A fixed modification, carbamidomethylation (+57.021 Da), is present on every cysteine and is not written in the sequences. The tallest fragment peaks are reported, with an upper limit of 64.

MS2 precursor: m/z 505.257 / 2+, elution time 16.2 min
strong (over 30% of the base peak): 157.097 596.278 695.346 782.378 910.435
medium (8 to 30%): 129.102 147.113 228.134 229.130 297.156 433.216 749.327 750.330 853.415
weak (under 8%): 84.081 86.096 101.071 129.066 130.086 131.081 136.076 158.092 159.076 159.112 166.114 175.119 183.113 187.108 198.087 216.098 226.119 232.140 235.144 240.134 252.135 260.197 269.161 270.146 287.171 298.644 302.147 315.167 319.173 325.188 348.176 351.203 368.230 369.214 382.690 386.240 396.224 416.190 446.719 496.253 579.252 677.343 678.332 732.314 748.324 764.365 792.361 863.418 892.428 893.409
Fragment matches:
  175.12 y1 +R
  232.14 y2 +G
  319.17 y3 +S
  433.22 y4 +N
  596.28 y5 +Y
  298.64 y5^2
  695.35 y6 +V
  348.18 y6^2
  782.38 y7 +S
  853.42 y8 +A
  910.44 y9 +G
  157.10 b2 +VG
  228.13 b3 +A
  315.17 b4 +S
  158.09 y1-NH3
  302.15 y3-NH3
  416.19 y4-NH3
  579.25 y5-NH3
  764.37 y7-H2O
  382.69 y7-H2O^2
  892.43 y9-H2O
  893.41 y9-NH3
  446.72 y9-H2O^2
  297.16 b4-H2O
  396.22 b5-H2O
  129.10 a2
  287.17 a4
  496.25 precursor-H2O^2
  101.07 int GA-CO
  129.07 int GA
  131.08 int AS-CO
  159.08 int AS
  159.11 int SV-CO
  187.11 int SV
  198.09 int GAS-H2O
  216.10 int GAS
  136.08 Y immonium
Proposed peptide: VGASVYNSGR
ID confidence: very strong
Modified residues: none | Calculated monoisotopic mass: 1008.4989 Da | Share of listed intensity explained: 78% | Bonds covered: 9 of 9 | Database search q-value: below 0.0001 | Taxon: Pisum sativum | Residues whose order the peaks leave open: none

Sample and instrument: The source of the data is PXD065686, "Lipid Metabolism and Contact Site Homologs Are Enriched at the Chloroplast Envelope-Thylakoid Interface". The sample material stems from Lathyrus oleraceus. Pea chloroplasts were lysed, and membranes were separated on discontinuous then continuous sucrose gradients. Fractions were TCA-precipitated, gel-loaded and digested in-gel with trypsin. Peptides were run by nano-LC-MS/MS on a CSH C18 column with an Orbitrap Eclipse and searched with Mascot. Conditions of this sample: material: chloroplast membrane fraction; extract: sucrose gradient membrane fraction, in-gel tryptic digest. Digestion was done with trypsin. MS/MS acquired on Orbitrap Eclipse.